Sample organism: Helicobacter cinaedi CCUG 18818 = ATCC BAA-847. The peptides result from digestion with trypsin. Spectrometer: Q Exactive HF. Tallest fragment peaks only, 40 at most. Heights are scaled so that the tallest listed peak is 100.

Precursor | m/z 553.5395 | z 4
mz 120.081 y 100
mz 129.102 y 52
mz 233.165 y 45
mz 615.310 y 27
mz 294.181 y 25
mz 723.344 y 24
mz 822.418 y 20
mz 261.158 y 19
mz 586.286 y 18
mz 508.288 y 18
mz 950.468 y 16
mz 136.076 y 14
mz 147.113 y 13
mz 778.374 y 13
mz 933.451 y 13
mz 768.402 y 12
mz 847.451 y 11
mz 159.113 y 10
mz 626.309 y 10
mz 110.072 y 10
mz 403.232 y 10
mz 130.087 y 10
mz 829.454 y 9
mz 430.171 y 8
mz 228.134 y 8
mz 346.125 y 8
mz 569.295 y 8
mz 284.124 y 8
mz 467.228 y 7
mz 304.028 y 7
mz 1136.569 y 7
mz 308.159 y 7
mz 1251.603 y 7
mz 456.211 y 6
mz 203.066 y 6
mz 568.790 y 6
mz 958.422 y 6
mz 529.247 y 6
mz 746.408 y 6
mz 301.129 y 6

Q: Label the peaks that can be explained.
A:
120.08 → immonium F
129.10 → y1-H2O
233.17 → a2
294.18 → y2
723.34 → y5
822.42 → y6
261.16 → b2
586.29 → y4
950.47 → y7
136.08 → immonium Y
147.11 → y1
933.45 → y7-NH3
847.45 → b7
626.31 → y10++
110.07 → immonium H
130.09 → y1-NH3
829.45 → b7-H2O
430.17 → int. HYE
228.13 → int. VQ
346.13 → int. DET
569.30 → y9++ isotope
467.23 → y7-NH3++
1136.57 → y9
1251.60 → y10
203.07 → int. DS
568.79 → y9++
746.41 → b6
301.13 → int. HY

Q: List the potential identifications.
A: FLIKDETLDSVQVHYEFK (prob. 0.99)

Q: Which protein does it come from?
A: DNA-directed RNA polymerase subunit alpha (rpoA, A0AAI8QGM9), residues 90 to 107.

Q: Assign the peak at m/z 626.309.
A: m/z 626.309 is due to y10++, that is, the last 10 residues (DSVQVHYEFK), charge 2+.

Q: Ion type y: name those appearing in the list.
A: y1, y2, y4, y5, y6, y7, y9 and y10.

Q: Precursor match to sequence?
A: Referenced to the computed m/z of 553.5388, the error is +1.3 ppm.